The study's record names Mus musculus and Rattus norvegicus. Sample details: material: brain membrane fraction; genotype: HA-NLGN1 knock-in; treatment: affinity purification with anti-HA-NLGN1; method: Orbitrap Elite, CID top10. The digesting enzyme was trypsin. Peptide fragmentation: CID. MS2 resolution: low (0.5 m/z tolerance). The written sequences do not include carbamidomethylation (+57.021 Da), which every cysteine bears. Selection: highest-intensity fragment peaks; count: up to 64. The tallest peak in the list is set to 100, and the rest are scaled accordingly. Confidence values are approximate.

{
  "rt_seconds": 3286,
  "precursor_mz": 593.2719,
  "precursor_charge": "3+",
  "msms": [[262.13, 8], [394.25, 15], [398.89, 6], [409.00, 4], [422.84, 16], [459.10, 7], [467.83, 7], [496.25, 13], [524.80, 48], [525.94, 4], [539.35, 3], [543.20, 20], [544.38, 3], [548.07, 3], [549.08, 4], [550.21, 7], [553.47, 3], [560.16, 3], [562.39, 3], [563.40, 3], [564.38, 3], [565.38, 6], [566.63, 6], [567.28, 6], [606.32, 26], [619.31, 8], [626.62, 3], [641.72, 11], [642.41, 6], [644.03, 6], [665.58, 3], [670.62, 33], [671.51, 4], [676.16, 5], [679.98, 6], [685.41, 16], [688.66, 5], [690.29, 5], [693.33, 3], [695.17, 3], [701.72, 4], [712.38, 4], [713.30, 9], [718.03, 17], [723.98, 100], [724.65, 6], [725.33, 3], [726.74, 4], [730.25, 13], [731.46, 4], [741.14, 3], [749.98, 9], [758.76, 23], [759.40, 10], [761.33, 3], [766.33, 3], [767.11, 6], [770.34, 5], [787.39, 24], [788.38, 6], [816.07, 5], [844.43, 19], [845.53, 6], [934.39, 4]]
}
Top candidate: FNFSAYGM[Oxidation]GPACLQAK
Estimated probability: 99%
Elemental formula: C79H116N20O23S2; Theoretical neutral mass: 1776.7964 Da; Precursor error: -1.4 ppm; Bonds covered: 9 of 15; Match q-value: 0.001; Precursor neutral mass: 1776.794 Da; Residues whose order the peaks leave open: F1-N2, G7-M8, C12-K16
What each peak is:
524.80  y10^2
606.32  y11^2
787.39  y7
758.76  y14^2
844.43  y8
685.41  y13^2
422.84  y8^2
394.25  y7^2 or b7^2
496.25  b4 or y9^2
730.25  b6
641.72  y12^2
713.30  b6-NH3
749.98  y14-H2O^2
619.31  y5
262.13  b2
550.21  b5-NH3
567.28  b5
788.38  y7 13C
845.53  y8 13C
690.29  y6
934.39  b8